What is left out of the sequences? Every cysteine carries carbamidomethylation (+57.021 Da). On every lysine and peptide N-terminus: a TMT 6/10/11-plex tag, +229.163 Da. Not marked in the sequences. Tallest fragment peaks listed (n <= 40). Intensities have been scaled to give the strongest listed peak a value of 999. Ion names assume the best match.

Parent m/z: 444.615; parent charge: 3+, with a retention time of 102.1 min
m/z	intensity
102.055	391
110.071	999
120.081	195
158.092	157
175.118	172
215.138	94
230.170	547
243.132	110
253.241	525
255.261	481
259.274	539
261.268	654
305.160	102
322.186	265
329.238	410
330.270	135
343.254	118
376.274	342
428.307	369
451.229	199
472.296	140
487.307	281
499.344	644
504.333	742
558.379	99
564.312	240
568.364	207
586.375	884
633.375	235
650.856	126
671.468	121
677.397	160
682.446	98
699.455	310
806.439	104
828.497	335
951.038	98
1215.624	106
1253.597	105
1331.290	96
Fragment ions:
102.055	imm(E)
230.170	intact tag
329.238	b1
376.274	y1
428.307	b2
487.307	y2-NH3
499.344	b3
504.333	y2
558.379	a4
568.364	b4-H2O
586.375	b4
633.375	y3
671.468	a5
699.455	b5
828.497	b6
Assignment: VVASLEQK
Posterior probability: 99%
PTMs: only the fixed ones | Calculated mass: 1330.8226 Da | Share of listed intensity explained: 50% | Bonds covered: 7 of 7 | Protein match: 14-3-3 protein gamma/eta (MGAL_10B084759, A0A8B6CDR3) | Protein positions: 63-70 | Residues the ladder does not order: none

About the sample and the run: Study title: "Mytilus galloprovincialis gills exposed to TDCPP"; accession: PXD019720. The sample derives from Mytilus galloprovincialis. Cleavage enzyme: trypsin. Measured on LTQ Orbitrap Elite.